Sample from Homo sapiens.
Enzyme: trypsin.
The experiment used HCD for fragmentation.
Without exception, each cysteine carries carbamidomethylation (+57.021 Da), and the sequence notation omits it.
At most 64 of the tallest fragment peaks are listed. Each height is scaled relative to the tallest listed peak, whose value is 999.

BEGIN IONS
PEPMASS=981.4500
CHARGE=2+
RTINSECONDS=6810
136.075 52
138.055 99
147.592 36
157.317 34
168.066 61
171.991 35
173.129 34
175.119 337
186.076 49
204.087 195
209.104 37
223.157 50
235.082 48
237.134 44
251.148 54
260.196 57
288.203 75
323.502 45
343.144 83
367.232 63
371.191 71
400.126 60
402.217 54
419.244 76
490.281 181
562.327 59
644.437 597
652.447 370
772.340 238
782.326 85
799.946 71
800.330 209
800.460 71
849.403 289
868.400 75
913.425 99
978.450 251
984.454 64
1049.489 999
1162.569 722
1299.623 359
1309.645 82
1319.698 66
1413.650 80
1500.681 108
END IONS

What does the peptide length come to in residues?
Residue count: 17.

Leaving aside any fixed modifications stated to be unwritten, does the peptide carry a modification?
No, nothing to report.

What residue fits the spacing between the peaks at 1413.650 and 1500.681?
A difference of 87.031 is observed; it matches serine (S), residue mass 87.032.

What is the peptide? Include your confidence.
#1 LSCTSNHLAECQAAMLR (99%)

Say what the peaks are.
a2+ (173.129) | y1+ (175.119) | internal HL-CO (223.157) | internal HL (251.148) | y2+ (288.203) | b3-H2O+ (343.144) | y3-NH3+ (402.217) | y3+ (419.244) | y4+ (490.281) | b14++ (772.340) | b7-H2O+ (782.326) | b7+ (800.330) | y7+ (849.403) | b8+ (913.425) | y8+ (978.450) | b9+ (984.454) | y9+ (1049.489) | y10+ (1162.569) | y11+ (1299.623) | y12+ (1413.650) | y13+ (1500.681)

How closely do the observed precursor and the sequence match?
The calculated m/z comes out at 981.4531, for an error of -3.2 ppm.

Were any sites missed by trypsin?
Missed cleavages: none.

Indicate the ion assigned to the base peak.
The identity of the m/z 1049.489 peak is y9+: the last 9 residues (AECQAAMLR), charge 1+.